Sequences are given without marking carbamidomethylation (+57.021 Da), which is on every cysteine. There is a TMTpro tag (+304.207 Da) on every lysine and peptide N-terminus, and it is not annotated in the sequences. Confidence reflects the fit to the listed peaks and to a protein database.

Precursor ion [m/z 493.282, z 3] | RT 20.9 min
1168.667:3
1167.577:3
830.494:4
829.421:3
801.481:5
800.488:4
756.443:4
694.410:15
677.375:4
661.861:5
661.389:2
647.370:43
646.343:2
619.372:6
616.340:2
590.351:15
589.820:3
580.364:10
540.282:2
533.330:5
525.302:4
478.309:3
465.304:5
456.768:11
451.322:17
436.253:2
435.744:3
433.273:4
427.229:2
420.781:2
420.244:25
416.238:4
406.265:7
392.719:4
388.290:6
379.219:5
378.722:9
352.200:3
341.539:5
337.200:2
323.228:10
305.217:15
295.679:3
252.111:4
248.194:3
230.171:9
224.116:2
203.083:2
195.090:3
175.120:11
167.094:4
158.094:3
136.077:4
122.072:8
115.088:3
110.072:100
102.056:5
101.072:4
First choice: DIGGHNEK
P(correct): 99%
PTMs: only the fixed ones
Formula: C51[13C]14H106N14[15N]4O20
Backbone bonds with an ion: 7 of 7
Protein: Chondroitin sulfate synthase 3 (Chsy3, Q5DTK1)
Residues the ladder does not order: none
Peak identities:
m/z 451.322: y1
m/z 580.364: y2
m/z 694.410: y3
m/z 416.238: y4 2+
m/z 420.244: b1
m/z 533.330: b2
m/z 590.351: b3
m/z 647.370: b4
m/z 392.719: b5 2+
m/z 677.375: y3-NH3
m/z 435.744: y5-H2O 2+
m/z 619.372: a4
m/z 167.094: internal-GH-CO
m/z 195.090: internal-GH
m/z 224.116: internal-HN-CO
m/z 252.111: internal-HN
m/z 102.056: imm E
m/z 110.072: imm H
m/z 305.217: whole tag

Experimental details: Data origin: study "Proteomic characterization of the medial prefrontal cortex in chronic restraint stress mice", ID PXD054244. The sample was prepared from Mus musculus. Experimental condition: material: medial prefrontal cortex. enzyme=trypsin. Which instrument? Orbitrap Fusion Lumos.